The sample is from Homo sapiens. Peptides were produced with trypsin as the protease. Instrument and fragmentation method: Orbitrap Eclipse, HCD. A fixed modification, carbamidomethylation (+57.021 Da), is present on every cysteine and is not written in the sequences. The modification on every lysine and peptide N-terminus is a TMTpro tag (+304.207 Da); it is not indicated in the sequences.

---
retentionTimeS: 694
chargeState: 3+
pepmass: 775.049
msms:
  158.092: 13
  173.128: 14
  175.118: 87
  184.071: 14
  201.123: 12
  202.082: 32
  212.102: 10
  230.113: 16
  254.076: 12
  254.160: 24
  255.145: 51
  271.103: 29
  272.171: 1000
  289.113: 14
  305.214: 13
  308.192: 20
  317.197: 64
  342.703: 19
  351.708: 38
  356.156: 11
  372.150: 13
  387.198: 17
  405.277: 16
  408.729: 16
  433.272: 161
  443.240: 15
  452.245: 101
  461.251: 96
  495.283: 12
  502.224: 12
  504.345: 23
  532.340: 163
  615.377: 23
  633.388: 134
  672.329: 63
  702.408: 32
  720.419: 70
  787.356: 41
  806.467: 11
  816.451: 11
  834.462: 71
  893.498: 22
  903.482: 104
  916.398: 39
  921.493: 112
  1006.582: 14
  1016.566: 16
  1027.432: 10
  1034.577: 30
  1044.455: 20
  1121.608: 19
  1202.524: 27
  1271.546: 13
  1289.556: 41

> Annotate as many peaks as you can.
158.092 is y1-NH3; 173.128 is internal VT-CO; 175.118 is y1; 184.071 is internal SN-H2O; 201.123 is internal VT; 202.082 is internal SN; 212.102 is internal TQ-H2O; 230.113 is internal TQ; 254.160 is y2-H2O; 255.145 is y2-NH3; 271.103 is internal SNS-H2O; 272.171 is y2; 289.113 is internal SNS; 305.214 is intact tag; 387.198 is y3; 405.277 is a1; 433.272 is b1; 502.224 is y4; 504.345 is a2; 532.340 is b2; 615.377 is b3-H2O; 633.388 is b3; 672.329 is y6; 702.408 is b4-H2O; 720.419 is b4; 787.356 is y7; 806.467 is a5; 816.451 is b5-H2O; 834.462 is b5; 893.498 is a6; 903.482 is b6-H2O; 916.398 is y8; 921.493 is b6; 1006.582 is a7; 1016.566 is b7-H2O; 1027.432 is y9-NH3; 1034.577 is b7; 1044.455 is y9; 1121.608 is b8; 1202.524 is y11; 1271.546 is y12-H2O; 1289.556 is y12

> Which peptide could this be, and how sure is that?
QVTSNSLSGTQEDGLDDPR (confident)

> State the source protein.
Alpha-2-macroglobulin receptor-associated protein (LRPAP1, P30533), residues 132 to 150.

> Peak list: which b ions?
b1, b2, b3, b4, b5, b6, b7 and b8.

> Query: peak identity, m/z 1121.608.
For m/z 1121.608, the assignment is b8: the first 8 residues (QVTSNSLS), charge 1+.

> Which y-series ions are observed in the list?
y1, y2, y3, y4, y6, y7, y8, y9, y11 and y12.